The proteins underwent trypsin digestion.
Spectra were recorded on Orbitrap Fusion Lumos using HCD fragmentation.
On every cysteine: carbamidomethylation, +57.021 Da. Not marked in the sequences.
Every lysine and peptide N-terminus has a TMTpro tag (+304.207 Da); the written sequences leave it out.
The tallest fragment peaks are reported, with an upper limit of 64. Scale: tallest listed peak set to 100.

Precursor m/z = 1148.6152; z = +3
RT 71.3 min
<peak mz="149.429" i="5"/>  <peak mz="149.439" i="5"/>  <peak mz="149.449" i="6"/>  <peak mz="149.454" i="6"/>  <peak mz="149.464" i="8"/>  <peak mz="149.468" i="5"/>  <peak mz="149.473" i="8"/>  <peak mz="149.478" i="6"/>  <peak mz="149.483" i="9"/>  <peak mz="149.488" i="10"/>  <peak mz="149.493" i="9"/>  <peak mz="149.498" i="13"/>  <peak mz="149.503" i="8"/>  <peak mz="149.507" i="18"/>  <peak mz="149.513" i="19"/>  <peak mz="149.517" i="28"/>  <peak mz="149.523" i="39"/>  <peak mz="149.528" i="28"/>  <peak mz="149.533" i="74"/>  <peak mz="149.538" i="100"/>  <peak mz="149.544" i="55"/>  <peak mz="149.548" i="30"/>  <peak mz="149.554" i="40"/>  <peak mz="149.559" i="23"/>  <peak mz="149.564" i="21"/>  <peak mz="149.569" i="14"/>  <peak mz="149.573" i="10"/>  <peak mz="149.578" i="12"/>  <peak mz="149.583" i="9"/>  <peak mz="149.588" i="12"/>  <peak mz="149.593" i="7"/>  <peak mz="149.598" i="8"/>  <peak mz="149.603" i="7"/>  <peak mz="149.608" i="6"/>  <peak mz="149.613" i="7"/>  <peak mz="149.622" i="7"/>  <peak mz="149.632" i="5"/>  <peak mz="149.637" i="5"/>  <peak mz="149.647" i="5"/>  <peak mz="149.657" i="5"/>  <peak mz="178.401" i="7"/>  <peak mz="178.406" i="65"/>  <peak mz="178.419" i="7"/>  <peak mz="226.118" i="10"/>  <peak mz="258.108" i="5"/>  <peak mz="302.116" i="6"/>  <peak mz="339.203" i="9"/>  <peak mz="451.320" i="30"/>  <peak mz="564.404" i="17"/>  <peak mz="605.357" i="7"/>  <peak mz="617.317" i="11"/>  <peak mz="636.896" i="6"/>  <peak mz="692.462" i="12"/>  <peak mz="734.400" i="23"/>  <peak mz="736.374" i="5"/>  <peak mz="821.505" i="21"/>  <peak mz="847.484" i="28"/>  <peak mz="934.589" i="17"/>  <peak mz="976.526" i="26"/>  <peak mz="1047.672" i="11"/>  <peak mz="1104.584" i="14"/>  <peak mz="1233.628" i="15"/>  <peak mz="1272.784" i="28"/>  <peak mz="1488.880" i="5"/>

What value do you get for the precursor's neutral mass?
3442.824 Da, where the mass equals 3 times (m/z − 1.00728).

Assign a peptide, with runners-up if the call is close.
TQAEIEQEM(+15.99)ATLQYTNPQLLEQLK
Est. probability: 0.99

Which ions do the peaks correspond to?
mz,ion
451.320,y1
1272.784,y8
847.484,b5
976.526,b6
734.400,b4
821.505,y4
564.404,y2
934.589,y5
1233.628,b8
1104.584,b7
692.462,y3
1047.672,y6
339.203,int PQL
605.357,b3
636.896,y8^2

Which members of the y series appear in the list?
y1, y2, y3, y4, y5, y6 and y8.